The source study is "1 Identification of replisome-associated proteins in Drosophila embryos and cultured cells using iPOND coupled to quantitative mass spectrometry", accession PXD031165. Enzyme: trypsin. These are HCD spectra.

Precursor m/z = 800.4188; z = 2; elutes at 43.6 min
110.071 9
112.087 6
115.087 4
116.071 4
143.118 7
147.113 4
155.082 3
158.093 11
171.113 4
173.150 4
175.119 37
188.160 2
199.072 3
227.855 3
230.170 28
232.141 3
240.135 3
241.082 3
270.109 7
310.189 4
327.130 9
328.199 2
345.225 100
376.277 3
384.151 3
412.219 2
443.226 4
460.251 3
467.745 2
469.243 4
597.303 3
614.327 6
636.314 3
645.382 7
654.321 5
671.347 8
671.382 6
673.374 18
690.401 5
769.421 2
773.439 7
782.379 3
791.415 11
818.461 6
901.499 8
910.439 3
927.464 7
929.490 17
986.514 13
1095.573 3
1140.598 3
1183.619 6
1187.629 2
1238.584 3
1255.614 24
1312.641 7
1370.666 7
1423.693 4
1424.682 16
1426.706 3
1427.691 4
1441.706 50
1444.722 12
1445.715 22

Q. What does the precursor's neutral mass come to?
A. The neutral mass is 1598.823 Da, from (m/z − 1.00728) × 2.

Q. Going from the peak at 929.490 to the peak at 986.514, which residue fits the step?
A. The two peaks differ by 57.024; this matches glycine (G), residue mass 57.021.

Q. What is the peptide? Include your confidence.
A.
1) (+42.01)-SEGK(+229.16)QQGPGDGIR 99%

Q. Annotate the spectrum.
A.
345.225: y3
175.119: y1
230.170: tag ion
1255.614: b10
673.374: b4
929.490: b6
986.514: b7
791.415: p-H2O++
158.093: y1-NH3
327.130: internal GPGD
901.499: a6
671.347: y7
927.464: y9
143.118: internal GI-CO
645.382: a4
270.109: internal PGD
1312.641: b11
614.327: y6
112.087: immonium R-NH3
671.382: y11++
654.321: y7-NH3
171.113: internal GI
443.226: y4-NH3
782.379: y8-NH3
241.082: b2-H2O
597.303: y6-NH3
1238.584: b10-NH3
1140.598: b9
460.251: y4
910.439: y9-NH3
155.082: internal GP
328.199: y3-NH3

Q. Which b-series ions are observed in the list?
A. b4, b6, b7, b9, b10 and b11.